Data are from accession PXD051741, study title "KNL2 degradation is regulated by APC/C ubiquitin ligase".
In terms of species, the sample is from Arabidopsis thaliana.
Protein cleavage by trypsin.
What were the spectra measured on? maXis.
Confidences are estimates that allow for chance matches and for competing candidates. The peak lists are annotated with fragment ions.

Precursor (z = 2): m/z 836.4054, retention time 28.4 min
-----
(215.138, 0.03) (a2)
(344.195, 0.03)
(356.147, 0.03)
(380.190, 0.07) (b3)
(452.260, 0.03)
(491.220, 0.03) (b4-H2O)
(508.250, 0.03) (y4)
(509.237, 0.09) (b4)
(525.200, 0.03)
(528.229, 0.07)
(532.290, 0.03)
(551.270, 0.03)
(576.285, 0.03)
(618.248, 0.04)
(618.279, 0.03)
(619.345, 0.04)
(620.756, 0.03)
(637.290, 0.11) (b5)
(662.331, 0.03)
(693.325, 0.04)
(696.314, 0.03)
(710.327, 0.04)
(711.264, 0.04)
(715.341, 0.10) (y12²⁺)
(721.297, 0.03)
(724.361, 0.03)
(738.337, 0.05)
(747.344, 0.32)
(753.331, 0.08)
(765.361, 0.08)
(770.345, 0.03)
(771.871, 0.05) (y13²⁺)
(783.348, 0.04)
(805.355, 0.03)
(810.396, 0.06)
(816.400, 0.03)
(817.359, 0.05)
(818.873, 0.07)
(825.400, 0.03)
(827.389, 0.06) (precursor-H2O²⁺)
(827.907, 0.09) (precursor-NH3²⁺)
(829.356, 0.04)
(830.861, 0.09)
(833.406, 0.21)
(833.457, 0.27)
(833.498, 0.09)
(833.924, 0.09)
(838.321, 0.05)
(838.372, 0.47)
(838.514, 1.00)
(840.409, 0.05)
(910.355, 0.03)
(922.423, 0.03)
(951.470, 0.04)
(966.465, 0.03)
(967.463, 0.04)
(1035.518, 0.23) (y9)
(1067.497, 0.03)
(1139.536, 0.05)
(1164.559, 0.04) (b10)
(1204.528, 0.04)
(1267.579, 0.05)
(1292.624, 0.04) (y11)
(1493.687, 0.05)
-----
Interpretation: EIHEQPESLTTTMR
Probability: 0.90
Chemical formula: C69H114N20O26S
Monoisotopic mass: 1670.7934 Da
Precursor error: +1.7 ppm
Cleavages seen: 6 of 13
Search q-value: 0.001
Source protein: Glutamine--fructose-6-phosphate aminotransferase [isomerizing] 1 (GFAT1, Q9LIP9)
Organism: Arabidopsis thaliana
Measured neutral mass: 1670.796 Da
Order not shown by the fragments: P6-T10, T11-R14